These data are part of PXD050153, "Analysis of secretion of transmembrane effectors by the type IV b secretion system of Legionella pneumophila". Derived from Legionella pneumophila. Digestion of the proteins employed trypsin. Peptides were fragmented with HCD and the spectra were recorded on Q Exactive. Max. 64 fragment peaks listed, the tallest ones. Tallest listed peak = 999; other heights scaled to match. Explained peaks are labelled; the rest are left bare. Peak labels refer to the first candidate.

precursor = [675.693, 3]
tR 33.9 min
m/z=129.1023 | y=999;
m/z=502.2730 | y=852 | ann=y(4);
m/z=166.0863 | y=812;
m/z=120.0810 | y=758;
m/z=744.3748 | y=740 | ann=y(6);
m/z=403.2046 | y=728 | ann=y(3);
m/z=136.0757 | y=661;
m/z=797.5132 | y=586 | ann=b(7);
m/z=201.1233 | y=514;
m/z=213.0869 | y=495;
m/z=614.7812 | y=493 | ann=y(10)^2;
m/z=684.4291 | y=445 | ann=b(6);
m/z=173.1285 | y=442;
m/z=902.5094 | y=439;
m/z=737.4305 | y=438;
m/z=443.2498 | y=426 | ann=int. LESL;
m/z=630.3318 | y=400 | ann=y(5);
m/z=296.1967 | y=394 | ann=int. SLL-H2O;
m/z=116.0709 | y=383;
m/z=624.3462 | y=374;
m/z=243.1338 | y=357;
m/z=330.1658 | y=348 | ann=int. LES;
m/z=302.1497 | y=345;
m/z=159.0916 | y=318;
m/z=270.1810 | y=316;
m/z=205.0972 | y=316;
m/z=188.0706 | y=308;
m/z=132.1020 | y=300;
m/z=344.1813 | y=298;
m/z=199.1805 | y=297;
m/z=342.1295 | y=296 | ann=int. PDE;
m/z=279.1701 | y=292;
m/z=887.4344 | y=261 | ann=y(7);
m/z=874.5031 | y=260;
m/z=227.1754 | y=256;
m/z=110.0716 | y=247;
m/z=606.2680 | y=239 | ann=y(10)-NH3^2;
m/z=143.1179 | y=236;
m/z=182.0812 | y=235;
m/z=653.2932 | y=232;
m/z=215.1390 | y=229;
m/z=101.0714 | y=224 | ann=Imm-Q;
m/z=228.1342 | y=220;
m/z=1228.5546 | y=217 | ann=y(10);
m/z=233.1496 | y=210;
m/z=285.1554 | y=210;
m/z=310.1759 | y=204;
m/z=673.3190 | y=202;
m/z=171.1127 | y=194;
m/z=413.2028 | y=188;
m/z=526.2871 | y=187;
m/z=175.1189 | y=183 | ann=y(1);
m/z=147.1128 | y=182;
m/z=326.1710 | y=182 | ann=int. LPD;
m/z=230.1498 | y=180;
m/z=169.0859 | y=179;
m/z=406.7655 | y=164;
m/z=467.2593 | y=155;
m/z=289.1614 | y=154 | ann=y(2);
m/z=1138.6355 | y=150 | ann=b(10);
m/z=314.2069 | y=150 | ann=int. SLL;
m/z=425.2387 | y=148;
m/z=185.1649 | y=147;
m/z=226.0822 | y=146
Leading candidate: IKLESLLPDEE[Methyl]NQVNNR, 90%
Formula: C86H145N25O31
Calculated mass: 2024.0538 Da
Bond coverage: 9 of 16
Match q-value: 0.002
Organism: Legionella pneumophila
Precursor neutral mass: 2024.057 Da